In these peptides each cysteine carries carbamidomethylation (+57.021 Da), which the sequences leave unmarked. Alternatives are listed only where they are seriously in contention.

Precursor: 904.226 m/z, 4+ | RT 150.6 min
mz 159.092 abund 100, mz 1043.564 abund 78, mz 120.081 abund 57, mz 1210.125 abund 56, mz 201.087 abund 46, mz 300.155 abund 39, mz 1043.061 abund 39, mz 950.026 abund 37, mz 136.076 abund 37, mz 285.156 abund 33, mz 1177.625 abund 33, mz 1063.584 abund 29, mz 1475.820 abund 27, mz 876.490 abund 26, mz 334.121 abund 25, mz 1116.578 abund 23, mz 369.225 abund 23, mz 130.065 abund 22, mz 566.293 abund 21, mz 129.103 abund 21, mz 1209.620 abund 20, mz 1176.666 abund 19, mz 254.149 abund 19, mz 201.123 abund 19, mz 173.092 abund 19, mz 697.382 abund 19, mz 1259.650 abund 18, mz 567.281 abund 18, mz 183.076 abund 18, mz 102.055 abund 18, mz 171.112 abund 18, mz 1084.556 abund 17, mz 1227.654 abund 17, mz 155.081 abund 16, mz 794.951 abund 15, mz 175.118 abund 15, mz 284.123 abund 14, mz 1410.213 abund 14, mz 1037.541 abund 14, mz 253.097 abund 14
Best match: EAVLNGLVATEVWM[Oxidation]WFYIGEIIGKRGIVGYDV, 0.90
Modified residues: oxidation on M14 | Monoisotopic mass: 3612.8691 Da | Backbone bonds with an ion: 12 of 31 | Source protein: ATP synthase F(0) complex subunit g, mitochondrial (Atp5mg, Q9CPQ8) | Residues: 72-103 | Species: Mus musculus | Observed mass: 3612.875 Da | Order not shown by the fragments: E1-A2, L4-L7, V8-V12, G19-I21, G23-V32
Ions assigned:
1063.584  y10
1176.666  y11
1475.820  y14
794.951  y15(2+)
876.490  y16(2+)
950.026  y17(2+)
1043.061  y18(2+)
1116.578  y19(2+)
1209.620  y20(2+)
201.087  b2
300.155  b3
697.382  b7
1177.625  y20-CH4SO(2+)
183.076  b2-H2O
566.293  b6-H2O
567.281  b6-NH3
102.055  a1
173.092  a2
171.112  int(AV)
285.156  int(LNG)
334.121  int(WM[Oxidation])
120.081  imm F
136.076  imm Y
159.092  imm W
1043.564  y18(2+) 13C
1210.125  y20(2+) 13C

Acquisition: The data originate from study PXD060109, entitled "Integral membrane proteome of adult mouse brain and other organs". The material is from Mus musculus. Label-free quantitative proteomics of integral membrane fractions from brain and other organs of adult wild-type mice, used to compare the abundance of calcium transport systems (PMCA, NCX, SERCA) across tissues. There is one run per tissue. Sample details: genotype: wild type; material: heart; extract: integral membrane fraction (carbonate-extracted); time: adult. Protease: trypsin.